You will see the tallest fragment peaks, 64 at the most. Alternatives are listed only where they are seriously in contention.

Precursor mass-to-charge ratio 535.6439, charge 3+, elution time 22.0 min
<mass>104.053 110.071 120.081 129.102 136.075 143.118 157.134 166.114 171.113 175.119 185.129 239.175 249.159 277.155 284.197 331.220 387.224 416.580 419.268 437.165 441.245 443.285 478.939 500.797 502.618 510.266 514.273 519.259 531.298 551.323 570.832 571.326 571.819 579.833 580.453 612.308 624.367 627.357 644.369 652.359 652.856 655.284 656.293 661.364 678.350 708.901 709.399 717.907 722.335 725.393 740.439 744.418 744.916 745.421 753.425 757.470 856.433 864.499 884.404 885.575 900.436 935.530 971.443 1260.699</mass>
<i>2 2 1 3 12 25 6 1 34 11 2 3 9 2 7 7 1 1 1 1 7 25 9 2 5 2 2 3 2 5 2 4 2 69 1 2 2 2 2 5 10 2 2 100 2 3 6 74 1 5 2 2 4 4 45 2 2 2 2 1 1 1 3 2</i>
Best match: VALYGTDKLIAERR
Probability correct: 0.99
Next best: n/a
PTMs: none
Molecular formula: C71H121N21O21
Monoisotopic mass: 1603.9046 Da
Precursor error: +3.3 ppm
Intensity explained: 90%
Cleavages seen: 11 of 13
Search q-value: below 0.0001
Protein match: Formate acetyltransferase (Amuc_1543, B2ULH7)
Position in protein: 191-204
Labelled peaks:
175.12,y1
331.22,y2
166.11,y2^2
531.30,y4
757.47,y6
443.29,y7^2
500.80,y8^2
551.32,y9^2
579.83,y10^2
661.36,y11^2
441.25,y11^3
717.91,y12^2
478.94,y12^3
753.43,y13^2
502.62,y13^3
171.11,b2
284.20,b3
514.27,y4-NH3
627.36,y5-NH3
740.44,y6-NH3
570.83,y10-H2O^2
571.33,y10-NH3^2
652.36,y11-H2O^2
652.86,y11-NH3^2
708.90,y12-H2O^2
709.40,y12-NH3^2
744.42,y13-H2O^2
744.92,y13-NH3^2
143.12,a2
157.13,int AL-CO
185.13,int AL
249.16,int LY-CO
277.16,int LY
437.17,int YGTD
136.08,immonium Y
745.42,y13-NH3^2 isotope

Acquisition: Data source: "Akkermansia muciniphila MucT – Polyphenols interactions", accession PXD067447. Taxonomy: Akkermansia muciniphila ATCC BAA-835. The sample: strain: MucT (ATCC BAA-835); material: cells; medium: basal medium; treatment: vehicle control; time: 12 h. Digestion: trypsin. Peptides were fragmented with HCD and the spectra were recorded on Orbitrap Exploris 480.